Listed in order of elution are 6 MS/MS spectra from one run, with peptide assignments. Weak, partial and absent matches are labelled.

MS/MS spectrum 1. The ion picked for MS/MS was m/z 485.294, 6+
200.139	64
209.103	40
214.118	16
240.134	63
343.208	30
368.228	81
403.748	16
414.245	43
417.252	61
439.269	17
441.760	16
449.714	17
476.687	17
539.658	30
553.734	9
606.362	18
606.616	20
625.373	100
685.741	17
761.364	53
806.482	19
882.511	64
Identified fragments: 343.208 y3 +PAR | 414.245 y4 +A | 882.511 y9 | 441.760 y9(2+) | 625.373 y13(2+) | 417.252 y13(3+) | 539.658 y17(3+) | 685.741 y22(3+) | 214.118 b3 +AAA | 200.139 AK internal | 240.134 PAA internal | 368.228 AAKP internal | 439.269 PAAKA internal
Top hit: AAAAAKPAAKPAAKAPAAKPAAKPAATKAPAR isolated at M+1 - 60%

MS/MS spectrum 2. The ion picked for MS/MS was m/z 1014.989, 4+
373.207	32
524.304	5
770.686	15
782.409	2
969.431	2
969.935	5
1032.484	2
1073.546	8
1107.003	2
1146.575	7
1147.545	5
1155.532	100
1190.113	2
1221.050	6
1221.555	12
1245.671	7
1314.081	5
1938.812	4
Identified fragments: 373.207 y3 +PEK | 1107.003 y19(2+) | 1155.532 y20(2+) +P | 770.686 y20(3+) | 1221.050 y21(2+) +M | 1314.081 y23(2+) +N[Deamidated]A | 1032.484 y28(3+) | 1146.575 b11 | 524.304 b5-18 | 1221.555 y21(2+) iso1
Top hit: IIESVYQGAGQLAVN[Deamidated]AMPPTQWSYDDSIKDAAFDPEK isolated at M+1 - 30% or IIESVYQGAGQLAVNAMPPTQWSYDDSIKDAAFDPEK isolated at M+2 - 25%
Deamidation and a 13C precursor both add about 1 Da.

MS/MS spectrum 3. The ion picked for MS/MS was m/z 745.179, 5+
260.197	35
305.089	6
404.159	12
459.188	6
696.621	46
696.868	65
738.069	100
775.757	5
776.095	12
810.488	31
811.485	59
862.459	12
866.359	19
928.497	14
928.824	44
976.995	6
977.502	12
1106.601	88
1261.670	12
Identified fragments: 260.197 y2 +LK | 1261.670 y11 | 1106.601 y20(2+) | 738.069 y20(3+) | 775.757 y21(3+) +L | 862.459 y23(3+) +EM | 928.497 y25(3+) +PT | 305.089 b3 +SC[Carbamidomethyl]G | 404.159 b4 +V | 866.359 b8 | 459.188 PTEM internal | 776.095 y21(3+) iso1 | 928.824 y25(3+) iso1
Top hit: SC[Carbamidomethyl]GVSFLDAPTEMLPAALHYLGKPTDSTKKEDLK isolated at M+2 - 90%
Modifications: carbamidomethylation on C2; Matched intensity: 63%

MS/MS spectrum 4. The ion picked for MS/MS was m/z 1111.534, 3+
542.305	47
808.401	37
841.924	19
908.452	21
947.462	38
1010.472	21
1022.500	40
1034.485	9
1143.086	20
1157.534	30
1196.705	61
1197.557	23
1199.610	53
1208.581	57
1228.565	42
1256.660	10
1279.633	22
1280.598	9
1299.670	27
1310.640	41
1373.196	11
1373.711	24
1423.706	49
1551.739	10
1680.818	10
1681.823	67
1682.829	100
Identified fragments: 908.452 y8 | 1022.500 y9 +N | 1208.581 y10 +W | 1279.633 y11 +A | 1551.739 y14 +SGQ | 947.462 b8 | 1034.485 b9 +S | 1197.557 b10 +Y | 1310.640 b11 +L | 1423.706 b12 +I
Top hit: RGEYDLNVSYLIDNQSGQAWNGNMFAQLK isolated at M+1 - 85%
Modifications: none; Matched intensity: 35%

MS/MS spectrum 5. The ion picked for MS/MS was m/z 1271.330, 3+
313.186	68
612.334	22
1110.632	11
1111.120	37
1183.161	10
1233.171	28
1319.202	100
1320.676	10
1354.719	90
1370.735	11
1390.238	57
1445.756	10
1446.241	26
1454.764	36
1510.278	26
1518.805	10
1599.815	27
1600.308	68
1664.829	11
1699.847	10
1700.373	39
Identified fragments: 1370.735 y12 | 1110.632 y20(2+) | 1233.171 y23(2+) +TGS | 1319.202 y25(2+) +GD | 1354.719 y26(2+) +A | 1390.238 y27(2+) +A | 1454.764 y28(2+) +Q[Deamidated] | 1518.805 y29(2+) +Q | 1600.308 y30(2+) +Y | 1664.829 y31(2+) +E | 1700.373 y32(2+) +A | 313.186 b3 +AQI | 612.334 b6 +VAE | 1445.756 y28-18(2+) | 1446.241 y28-17(2+) | 1510.278 y29-17(2+)
Top hit: AQIVAEYQQ[Deamidated]AAGDTGSPEVQVALLTANINKLQGHFK isolated at M+1 - 60% or AQIVAEYQQAAGDTGSPEVQVALLTANINKLQGHFK isolated at M+2 - 20% or AQIVAEYQ[Deamidated]QAAGDTGSPEVQVALLTANINKLQGHFK isolated at M+1 - 10%
Deamidation and a 13C precursor both add about 1 Da.

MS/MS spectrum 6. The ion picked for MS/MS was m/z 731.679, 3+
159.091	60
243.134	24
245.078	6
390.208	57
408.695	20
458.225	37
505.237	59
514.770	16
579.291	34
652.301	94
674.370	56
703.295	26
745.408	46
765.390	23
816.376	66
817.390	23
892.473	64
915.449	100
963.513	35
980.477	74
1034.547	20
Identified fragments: 390.208 y4 | 505.237 y5 +N[Deamidated] | 652.301 y6 +F | 765.390 y7 +L | 980.477 y9 +SQ | 159.091 W immonium
Top hit: EADEAGLQNWVSQLFN[Deamidated]GASR - 90%
Modifications: deamidation on N16; Matched intensity: 39%

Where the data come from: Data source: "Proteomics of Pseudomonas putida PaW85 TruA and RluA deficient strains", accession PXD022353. This sample is of Pseudomonas putida KT2440 origin. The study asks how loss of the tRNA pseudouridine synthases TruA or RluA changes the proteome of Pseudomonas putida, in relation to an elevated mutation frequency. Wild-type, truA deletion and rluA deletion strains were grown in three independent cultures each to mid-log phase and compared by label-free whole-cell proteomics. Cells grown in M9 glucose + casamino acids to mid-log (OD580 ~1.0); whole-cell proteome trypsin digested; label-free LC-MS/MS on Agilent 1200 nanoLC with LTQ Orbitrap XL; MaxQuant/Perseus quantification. Conditions of this sample: strain: PaW85 (KT2440 isogenic); material: whole cells; genotype: truA deletion; medium: M9 glucose + casamino acids; time: mid-log phase. The protein sample was treated with trypsin for digestion. Instrument | LTQ Orbitrap XL.